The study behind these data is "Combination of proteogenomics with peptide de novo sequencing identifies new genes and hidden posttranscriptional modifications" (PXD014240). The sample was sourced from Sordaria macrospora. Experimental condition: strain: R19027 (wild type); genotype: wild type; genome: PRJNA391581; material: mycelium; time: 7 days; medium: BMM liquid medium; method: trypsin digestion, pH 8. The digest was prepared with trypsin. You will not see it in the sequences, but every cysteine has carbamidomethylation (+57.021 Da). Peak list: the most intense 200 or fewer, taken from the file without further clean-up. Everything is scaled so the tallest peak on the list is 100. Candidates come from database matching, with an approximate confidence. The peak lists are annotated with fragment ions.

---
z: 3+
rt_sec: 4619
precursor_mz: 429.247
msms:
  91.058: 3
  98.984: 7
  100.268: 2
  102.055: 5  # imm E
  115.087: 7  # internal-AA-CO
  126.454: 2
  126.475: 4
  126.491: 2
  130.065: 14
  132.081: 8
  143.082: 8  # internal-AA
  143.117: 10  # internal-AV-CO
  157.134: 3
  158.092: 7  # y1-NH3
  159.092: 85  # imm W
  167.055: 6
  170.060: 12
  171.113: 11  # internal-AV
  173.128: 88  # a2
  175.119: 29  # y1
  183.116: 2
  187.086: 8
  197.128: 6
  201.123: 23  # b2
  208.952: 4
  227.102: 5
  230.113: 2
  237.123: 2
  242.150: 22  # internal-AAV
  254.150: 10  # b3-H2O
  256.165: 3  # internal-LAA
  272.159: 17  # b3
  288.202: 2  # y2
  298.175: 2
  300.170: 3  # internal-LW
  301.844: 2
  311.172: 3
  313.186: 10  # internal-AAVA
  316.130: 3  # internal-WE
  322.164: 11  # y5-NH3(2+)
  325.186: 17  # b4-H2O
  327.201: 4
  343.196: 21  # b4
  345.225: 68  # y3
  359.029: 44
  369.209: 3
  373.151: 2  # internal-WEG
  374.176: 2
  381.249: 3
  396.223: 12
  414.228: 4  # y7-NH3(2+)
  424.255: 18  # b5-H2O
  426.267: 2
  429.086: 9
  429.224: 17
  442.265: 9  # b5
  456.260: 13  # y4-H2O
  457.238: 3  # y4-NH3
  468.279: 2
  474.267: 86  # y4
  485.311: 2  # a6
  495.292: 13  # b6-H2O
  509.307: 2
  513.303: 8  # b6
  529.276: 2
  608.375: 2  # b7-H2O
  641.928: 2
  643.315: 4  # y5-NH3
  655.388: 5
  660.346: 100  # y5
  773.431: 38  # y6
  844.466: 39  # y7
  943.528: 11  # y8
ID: SLAAVALWEGLR - secure
Modifications: none; Calculated monoisotopic mass: 1284.7190 Da; Bonds covered: 10 of 11; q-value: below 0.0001; From protein: Nudix hydrolase domain-containing protein (SMACR_01239, A0A8S8ZHK3); Precursor neutral mass: 1284.719 Da; Order not fixed by the main ion series: S1-L2